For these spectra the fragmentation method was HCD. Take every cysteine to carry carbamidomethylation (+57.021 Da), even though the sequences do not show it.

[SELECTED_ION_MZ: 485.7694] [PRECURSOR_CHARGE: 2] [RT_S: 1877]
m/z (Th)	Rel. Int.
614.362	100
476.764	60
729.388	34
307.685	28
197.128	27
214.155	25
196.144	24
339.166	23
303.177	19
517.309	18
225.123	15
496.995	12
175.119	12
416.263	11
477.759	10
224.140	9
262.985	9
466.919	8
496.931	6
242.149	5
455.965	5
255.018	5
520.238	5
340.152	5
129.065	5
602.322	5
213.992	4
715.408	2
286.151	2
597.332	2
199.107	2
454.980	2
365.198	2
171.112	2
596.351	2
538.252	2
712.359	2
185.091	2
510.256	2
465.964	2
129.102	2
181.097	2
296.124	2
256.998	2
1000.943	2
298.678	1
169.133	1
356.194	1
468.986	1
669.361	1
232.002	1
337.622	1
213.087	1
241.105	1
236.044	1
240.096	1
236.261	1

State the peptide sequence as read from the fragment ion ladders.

The precursor ion at m/z 485.7694 carries charge 2+, so its neutral mass is 969.524 Da.

y ladder (C-terminus first), start = water + proton (19.018):
y1 175.119: +156.101 = R
y2 303.177: +128.058 = Q
y3 416.263: +113.086 = L/I
y4 517.309: +101.046 = T
y5 614.362: +97.053 = P
y6 729.388: +115.026 = D
MH+ minus the last y ion: 241.14 = a gap (could be L/I + Q, in either order)

Together the steps give [gap 241.14]DPTLQR, with each open stretch written as its mass. Each L may be isoleucine.

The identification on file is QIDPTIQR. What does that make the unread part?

QI weighs 241.143, for the gap of 241.14.
Calculated mass 969.524 Da; observed 969.524 Da.

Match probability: 0.99
Fragment ions:
  171.112 internal PT-CO
  175.119 y1
  181.097 internal PT-H2O
  185.091 internal DP-CO
  199.107 internal PT
  213.087 internal DP
  214.155 a2
  224.140 b2-H2O
  225.123 b2-NH3
  242.149 b2
  286.151 y2-NH3
  298.678 y5-H2O 2+
  303.177 y2
  307.685 y5 2+
  339.166 b3-H2O
  340.152 b3-NH3
  356.194 y6-H2O 2+
  365.198 y6 2+
  416.263 y3
  476.764 precursor-H2O 2+
  517.309 y4
  538.252 b5-NH3
  596.351 y5-H2O
  597.332 y5-NH3
  614.362 y5
  712.359 y6-NH3
  729.388 y6